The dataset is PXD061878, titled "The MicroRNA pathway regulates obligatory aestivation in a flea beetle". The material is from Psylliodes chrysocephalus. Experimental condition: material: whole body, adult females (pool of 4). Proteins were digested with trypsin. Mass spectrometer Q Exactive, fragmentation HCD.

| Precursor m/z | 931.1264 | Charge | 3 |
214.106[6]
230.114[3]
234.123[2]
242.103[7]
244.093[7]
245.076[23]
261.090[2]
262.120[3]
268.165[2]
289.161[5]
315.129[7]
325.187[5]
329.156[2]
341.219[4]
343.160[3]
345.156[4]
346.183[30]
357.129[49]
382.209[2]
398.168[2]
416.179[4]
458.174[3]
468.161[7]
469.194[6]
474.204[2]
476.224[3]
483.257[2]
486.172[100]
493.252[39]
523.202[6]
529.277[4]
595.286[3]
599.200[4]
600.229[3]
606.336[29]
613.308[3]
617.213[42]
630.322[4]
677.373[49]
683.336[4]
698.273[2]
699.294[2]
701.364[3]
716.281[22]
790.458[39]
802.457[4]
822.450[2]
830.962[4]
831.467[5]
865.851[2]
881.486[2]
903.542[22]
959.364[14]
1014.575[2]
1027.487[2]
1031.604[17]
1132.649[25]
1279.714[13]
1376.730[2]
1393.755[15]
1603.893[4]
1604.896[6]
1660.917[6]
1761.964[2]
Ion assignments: none made
Candidates, best first: unassigned
Neutral mass: 2790.357 Da